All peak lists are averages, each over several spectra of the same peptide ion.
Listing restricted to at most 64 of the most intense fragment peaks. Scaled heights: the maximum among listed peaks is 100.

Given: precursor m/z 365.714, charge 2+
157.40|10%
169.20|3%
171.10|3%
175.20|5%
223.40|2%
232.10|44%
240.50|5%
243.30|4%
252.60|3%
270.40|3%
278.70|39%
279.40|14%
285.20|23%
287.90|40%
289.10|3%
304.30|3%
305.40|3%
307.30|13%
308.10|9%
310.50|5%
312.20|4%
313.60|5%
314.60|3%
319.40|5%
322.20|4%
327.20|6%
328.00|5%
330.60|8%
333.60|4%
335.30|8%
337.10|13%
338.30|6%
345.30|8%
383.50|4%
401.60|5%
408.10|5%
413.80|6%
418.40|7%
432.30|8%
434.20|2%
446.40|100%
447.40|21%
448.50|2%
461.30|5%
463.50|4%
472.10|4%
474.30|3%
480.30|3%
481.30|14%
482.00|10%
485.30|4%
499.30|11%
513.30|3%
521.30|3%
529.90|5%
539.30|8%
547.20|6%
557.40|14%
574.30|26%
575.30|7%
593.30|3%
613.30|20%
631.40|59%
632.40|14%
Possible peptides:
1. VGQTLGR (99%)
PTMs: none
From protein: ATP-dependent DNA helicase Rep (rep, P09980)
Order not shown by the fragments: none
Labelled peaks: 175.20 -> y1, 232.10 -> y2, 285.20 -> b3, 287.90 -> y5++, 345.30 -> y3, 446.40 -> y4, 447.40 -> y4 13C, 481.30 -> b5-H2O, 499.30 -> b5, 539.30 -> b6-NH3, 557.40 -> y5-NH3, 574.30 -> y5, 575.30 -> y5 13C, 613.30 -> y6-H2O, 631.40 -> y6, 632.40 -> y6 13C

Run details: Derived from Escherichia coli. Fragment ions were generated by CID. The fragment scans are low resolution (about ±0.5 m/z).